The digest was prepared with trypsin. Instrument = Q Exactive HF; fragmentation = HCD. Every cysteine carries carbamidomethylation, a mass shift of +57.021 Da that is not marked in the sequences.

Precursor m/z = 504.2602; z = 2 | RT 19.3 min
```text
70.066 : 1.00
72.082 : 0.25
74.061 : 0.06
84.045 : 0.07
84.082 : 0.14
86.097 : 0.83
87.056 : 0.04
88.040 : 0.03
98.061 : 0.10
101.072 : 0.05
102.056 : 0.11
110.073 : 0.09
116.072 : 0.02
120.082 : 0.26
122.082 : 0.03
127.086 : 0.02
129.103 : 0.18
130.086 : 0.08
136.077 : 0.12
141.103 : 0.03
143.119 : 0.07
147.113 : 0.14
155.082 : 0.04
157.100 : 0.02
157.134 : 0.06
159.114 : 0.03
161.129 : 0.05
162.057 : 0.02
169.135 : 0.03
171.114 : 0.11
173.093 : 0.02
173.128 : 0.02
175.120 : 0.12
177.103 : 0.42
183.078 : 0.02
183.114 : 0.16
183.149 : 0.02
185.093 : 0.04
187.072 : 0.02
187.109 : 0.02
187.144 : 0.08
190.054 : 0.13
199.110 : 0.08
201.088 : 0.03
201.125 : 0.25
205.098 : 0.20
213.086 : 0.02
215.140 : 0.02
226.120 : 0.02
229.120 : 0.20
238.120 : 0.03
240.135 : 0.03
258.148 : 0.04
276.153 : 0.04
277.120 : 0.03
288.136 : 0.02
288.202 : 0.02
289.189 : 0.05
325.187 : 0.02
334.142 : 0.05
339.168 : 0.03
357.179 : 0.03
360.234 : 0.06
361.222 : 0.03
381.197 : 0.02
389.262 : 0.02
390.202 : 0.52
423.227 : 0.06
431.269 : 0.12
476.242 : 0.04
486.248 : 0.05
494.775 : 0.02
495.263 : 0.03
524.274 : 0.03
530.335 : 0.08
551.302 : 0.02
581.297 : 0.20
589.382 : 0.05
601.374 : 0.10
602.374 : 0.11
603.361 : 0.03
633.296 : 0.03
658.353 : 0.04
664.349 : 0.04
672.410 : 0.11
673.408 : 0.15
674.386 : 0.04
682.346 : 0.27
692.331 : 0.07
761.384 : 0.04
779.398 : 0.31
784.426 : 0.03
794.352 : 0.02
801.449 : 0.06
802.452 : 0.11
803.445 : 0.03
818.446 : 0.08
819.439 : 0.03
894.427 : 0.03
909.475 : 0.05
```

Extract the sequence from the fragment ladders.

Precursor m/z 504.2602 at 2+ works out to 1006.506 Da neutral mass.

For the y series, read from the C-terminus and start from water plus a proton (19.018):
y1 147.113: +128.095 = K
y3 423.227: +276.114 = a mass that would fit E + F
y4 524.274: +101.047 = T
y5 581.297: +57.023 = G
y6 682.346: +101.049 = T
y7 779.398: +97.052 = P
y8 894.427: +115.029 = D
Final y -> MH+: 113.09 = L/I

The steps fix LDPTGT<276.114>K, where a mass stands for residues that they leave open. Leu and Ile weigh the same, so both are written L.

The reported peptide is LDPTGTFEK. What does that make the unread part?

Gap 276.114 -> FE (276.111)
Whole peptide: calculated 1006.497 Da, measured 1006.506.

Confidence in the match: 99%
Fragment assignments: {"imm. P": 70.066, "imm. L/I": 86.097, "y_7++": 390.202, "y_7": 779.398, "y_6": 682.346, "imm. F": 120.082, "a_2": 201.125, "y_5": 581.297, "b_2": 229.120, "y_1-H2O": 129.103, "imm. K-NH3": 84.082, "y_1": 147.113, "internal-PT-CO": 171.114, "imm. E": 102.056, "internal-PT": 199.110, "y_1-NH3": 130.086, "imm. E-H2O": 84.045, "y_3": 423.227, "imm. T": 74.061, "internal-DP-CO": 185.093, "y_2-H2O": 258.148, "y_7-H2O": 761.384, "internal-FE": 277.120, "internal-PTGTFE": 633.296, "y_8": 894.427, "y_4": 524.274, "internal-PTGT": 357.179, "imm. D": 88.040, "y_7-H2O++": 381.197, "internal-DP": 213.086}